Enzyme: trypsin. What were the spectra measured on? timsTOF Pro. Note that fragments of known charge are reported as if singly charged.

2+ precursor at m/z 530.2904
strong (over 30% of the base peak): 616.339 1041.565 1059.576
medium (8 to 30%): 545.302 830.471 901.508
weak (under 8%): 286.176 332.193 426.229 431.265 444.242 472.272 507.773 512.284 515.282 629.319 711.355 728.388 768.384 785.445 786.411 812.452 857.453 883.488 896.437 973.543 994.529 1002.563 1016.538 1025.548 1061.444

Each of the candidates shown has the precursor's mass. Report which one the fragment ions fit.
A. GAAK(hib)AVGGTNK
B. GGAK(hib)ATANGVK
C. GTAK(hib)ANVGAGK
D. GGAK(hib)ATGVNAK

GTAK(hib)ANVGAGK, listed as C. Matched fragment ions of the b and y series: 1 for A, 1 for B, 11 for C and 5 for D.

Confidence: 90%
Peaks accounted for: y(4)+ at 332.193 | b(4)-H2O+ at 426.229 | y(5)+ at 431.265 | b(4)+ at 444.242 | b(5)+ at 515.282 | y(6)+ at 545.302 | y(7)+ at 616.339 | b(6)+ at 629.319 | b(7)-NH3+ at 711.355 | b(7)+ at 728.388 | b(8)-NH3+ at 768.384 | y(8)+ at 830.471 | b(10)-NH3+ at 896.437 | y(9)+ at 901.508 | y(10)+ at 1002.563 | precursor+ at 1059.576